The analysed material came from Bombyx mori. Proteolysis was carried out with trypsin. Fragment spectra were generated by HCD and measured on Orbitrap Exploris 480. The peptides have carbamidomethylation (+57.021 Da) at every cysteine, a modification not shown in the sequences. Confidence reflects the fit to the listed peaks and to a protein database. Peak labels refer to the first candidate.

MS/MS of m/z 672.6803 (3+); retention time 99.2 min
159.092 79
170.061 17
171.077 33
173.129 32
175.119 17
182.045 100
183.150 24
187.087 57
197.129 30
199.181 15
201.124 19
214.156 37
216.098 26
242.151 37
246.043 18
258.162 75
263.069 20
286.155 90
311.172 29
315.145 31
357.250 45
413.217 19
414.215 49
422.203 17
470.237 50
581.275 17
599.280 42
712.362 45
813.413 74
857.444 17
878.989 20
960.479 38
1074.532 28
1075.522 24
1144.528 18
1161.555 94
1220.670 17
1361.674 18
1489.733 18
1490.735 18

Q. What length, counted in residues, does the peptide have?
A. It contains 18 residues.

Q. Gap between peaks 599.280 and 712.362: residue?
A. Taking the difference yields 113.082, in agreement with leucine or isoleucine (L/I), residue mass 113.084.

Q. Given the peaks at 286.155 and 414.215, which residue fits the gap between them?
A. Observed 128.060, residue mass 128.059, matched to glutamine (Q).

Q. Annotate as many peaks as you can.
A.
imm(W) 159.09
internal SI-CO 173.13
internal SI 201.12
internal QL-CO 214.16
internal GAS 216.10
internal QL 242.15
a2 258.16
b2 286.16
internal WQ 315.15
y3 413.22
b3 414.22
y4 470.24
y5 599.28
y6 712.36
y7 813.41
y8 960.48
y9 1074.53
y10-NH3 1144.53
y10 1161.56
y12 1361.67
y14 1489.73
y14 M+1 1490.74

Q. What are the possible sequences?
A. VWQLGASISNFTLEGHEK - 99%